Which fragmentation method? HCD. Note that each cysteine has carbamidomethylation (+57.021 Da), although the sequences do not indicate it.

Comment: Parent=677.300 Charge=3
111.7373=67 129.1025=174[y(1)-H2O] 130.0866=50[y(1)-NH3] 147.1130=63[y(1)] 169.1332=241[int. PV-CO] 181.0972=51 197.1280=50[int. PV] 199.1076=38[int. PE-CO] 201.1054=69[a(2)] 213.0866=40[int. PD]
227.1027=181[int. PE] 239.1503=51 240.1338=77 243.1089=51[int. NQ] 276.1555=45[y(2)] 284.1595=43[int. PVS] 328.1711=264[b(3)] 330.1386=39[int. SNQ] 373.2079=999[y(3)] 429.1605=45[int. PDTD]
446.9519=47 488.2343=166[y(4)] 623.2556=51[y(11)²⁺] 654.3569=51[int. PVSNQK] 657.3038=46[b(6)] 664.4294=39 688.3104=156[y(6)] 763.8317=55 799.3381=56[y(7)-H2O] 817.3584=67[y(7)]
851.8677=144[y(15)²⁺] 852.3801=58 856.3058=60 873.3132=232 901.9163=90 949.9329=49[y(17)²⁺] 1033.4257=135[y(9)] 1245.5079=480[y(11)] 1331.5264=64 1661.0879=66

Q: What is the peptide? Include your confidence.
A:
- MPVSNQKPDTDEAEDPEK, high

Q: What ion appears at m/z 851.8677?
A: It is y(15)²⁺ at m/z 851.8677: the last 15 residues (SNQKPDTDEAEDPEK), charge 2+.

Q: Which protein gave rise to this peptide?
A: Probable ATP-dependent RNA helicase DDX23 (DDX23, Q9BUQ8), residues 570 to 587.

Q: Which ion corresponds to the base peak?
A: The ion y(3) accounts for m/z 373.2079: the last 3 residues (PEK), charge 1+.

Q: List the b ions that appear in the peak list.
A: b3 and b6.